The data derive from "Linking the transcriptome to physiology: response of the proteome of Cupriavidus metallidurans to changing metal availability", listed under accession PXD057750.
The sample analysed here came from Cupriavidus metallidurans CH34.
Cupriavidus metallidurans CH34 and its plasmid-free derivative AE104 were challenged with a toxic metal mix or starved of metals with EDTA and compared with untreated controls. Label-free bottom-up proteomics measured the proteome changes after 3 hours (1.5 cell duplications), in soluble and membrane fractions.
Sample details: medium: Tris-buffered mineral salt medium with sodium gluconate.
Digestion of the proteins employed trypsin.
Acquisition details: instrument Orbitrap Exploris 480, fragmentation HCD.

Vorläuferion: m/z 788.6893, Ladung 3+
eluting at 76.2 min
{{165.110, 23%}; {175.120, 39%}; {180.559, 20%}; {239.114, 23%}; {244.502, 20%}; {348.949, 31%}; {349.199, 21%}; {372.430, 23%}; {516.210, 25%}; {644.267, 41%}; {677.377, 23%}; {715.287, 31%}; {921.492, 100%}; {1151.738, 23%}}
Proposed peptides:
1) (cam)-SDQQQANQQDDQPFFNIQR, 35%
2) another sequence or form, 65%
Measured neutral mass: 2363.046 Da
Peaks accounted for:
m/z 921.492: y7
m/z 644.267: b5
m/z 175.120: y1
m/z 516.210: b4
m/z 677.377: y5